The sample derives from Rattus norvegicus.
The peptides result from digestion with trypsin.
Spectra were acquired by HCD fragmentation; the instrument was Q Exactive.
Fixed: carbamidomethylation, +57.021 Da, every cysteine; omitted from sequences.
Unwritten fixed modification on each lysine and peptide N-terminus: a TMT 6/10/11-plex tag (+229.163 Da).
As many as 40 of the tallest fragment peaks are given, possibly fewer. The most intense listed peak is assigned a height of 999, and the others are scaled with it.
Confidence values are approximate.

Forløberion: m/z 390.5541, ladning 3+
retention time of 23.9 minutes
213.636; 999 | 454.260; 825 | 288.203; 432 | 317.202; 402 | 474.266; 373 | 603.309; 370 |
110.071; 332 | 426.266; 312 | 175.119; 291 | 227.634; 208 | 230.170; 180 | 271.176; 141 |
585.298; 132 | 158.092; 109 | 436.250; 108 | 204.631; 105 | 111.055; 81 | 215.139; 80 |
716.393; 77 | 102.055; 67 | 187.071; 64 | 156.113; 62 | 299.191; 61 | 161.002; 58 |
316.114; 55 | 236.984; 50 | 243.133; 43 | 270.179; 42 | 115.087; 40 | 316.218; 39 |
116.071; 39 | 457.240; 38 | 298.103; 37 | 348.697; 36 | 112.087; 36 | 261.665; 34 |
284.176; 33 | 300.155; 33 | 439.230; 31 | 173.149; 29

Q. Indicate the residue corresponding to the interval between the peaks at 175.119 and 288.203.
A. The distance between the peaks is 113.084, which fits the residue mass of leucine or isoleucine (L/I), 113.084.

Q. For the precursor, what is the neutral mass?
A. Neutral mass: 1168.640 Da; formula: (m/z − 1.00728) × 3.

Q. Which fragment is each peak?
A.
102.055 E immonium
110.071 H immonium
112.087 R-NH3 immonium
158.092 y1-NH3
175.119 y1
187.071 int(EG)
215.139 int(LE-CO)
227.634 b2++
230.170 intact tag
243.133 int(LE)
271.176 y2-NH3
284.176 b3++
288.203 y2
298.103 int(EGE-H2O)
300.155 int(LEG)
316.114 int(EGE)
317.202 b1
348.697 b4++
426.266 a2
436.250 b2-H2O
454.260 b2
457.240 y4-NH3
474.266 y4
585.298 y5-H2O
603.309 y5
716.393 y6

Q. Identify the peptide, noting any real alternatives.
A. SHLEGELR
Est. probability: 99%

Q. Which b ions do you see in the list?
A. b1, b2, b3 and b4.

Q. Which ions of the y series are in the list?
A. y1, y2, y4, y5 and y6.